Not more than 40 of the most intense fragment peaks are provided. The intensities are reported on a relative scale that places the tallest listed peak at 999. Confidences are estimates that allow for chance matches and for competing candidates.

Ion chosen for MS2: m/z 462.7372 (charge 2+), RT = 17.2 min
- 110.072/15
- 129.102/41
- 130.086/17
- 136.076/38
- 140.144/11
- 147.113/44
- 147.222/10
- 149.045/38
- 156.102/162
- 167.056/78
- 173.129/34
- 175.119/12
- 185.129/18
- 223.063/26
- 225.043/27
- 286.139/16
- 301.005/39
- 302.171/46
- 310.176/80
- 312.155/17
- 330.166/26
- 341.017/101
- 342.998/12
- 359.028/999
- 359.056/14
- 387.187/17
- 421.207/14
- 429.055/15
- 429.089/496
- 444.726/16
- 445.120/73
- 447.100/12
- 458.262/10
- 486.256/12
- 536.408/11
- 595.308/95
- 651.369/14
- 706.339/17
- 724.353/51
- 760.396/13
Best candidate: K(lac)EGVEYK (highly likely, 90%)
Mods: lactylation on K1
Elemental formula: C41H65N9O15
Precursor error: -0.2 ppm
Share of listed intensity explained: 20%
Backbone bonds with an ion: 6 of 6
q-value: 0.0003
Observed mass: 923.460 Da
Residues the ladder does not order: none
Assignments: y1-H2O 129.10, y1-NH3 130.09, imm(Y) 136.08, y1 147.11, a1 173.13, a2 302.17, y2 310.18, b2-H2O 312.16, b2 330.17, b3 387.19, y3-H2O 421.21, a4 458.26, b4 486.26, y5 595.31, y6-H2O 706.34, y6 724.35

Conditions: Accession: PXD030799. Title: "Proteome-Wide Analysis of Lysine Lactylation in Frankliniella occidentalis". Biological source: Frankliniella sp. BIOUG14947-G11. Conditions of this sample: material: whole insect; extract: anti-lactyllysine immunoaffinity enrichment. enzyme=trypsin. MS2 spectra: HCD, acquired on Q Exactive HF.